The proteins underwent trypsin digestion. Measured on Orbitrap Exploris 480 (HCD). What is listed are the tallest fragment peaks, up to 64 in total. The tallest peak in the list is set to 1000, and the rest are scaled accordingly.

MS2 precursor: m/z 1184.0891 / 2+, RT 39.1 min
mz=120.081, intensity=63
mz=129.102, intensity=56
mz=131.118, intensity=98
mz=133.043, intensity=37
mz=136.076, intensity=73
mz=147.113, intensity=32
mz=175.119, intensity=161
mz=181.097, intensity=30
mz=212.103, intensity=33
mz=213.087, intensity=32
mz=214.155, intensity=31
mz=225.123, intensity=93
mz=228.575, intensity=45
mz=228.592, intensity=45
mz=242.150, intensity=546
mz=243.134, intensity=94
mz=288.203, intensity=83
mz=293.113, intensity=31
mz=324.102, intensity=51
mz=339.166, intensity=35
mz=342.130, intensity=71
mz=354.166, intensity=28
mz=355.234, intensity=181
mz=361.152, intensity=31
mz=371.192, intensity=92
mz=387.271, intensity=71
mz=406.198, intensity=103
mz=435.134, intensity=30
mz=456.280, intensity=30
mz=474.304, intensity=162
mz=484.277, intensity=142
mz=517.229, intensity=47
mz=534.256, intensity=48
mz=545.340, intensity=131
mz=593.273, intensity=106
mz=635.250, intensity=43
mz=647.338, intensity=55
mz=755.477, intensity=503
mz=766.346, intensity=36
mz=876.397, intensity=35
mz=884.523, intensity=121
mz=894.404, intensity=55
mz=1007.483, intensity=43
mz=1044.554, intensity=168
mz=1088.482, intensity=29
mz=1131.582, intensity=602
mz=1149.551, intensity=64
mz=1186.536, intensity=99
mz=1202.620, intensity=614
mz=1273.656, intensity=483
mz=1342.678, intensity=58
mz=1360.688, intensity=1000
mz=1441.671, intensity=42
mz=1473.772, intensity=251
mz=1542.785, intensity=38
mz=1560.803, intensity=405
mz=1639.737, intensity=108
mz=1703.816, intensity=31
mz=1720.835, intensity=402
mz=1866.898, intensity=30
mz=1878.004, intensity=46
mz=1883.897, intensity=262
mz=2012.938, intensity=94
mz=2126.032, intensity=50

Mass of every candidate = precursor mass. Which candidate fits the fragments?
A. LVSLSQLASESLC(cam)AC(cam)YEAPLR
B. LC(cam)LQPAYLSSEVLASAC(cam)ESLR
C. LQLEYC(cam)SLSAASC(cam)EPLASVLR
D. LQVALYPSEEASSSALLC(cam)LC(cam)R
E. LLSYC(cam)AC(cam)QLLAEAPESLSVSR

C, LQLEYC(cam)SLSAASC(cam)EPLASVLR. Tally of matched b and y ions: 2 for A, 2 for B, 24 for C, 3 for D and 1 for E.

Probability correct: 99%
Fragment assignments:
1360.688  y13
1202.620  y11
1131.582  y10
242.150  b2
755.477  y7
1273.656  y12
1560.803  y15
1720.835  y16
1883.897  y17
1473.772  y14
355.234  b3
1044.554  y9
474.304  y4
175.119  y1
484.277  b4
545.340  y5
884.523  y8
406.198  int LEY
2012.938  y18
243.134  int LE
225.123  b2-NH3
371.192  int QLE
288.203  y2
136.076  Imm-Y
387.271  y3
1342.678  y13-H2O
894.404  b7
647.338  b5
324.102  int YC(cam)
2126.032  y19
534.256  int QLEY
1007.483  b8
1542.785  y15-H2O
133.043  Imm-C(cam)
876.397  b7-H2O
293.113  int EY
1703.816  y16-NH3
361.152  int C(cam)SL
214.155  a2
456.280  a4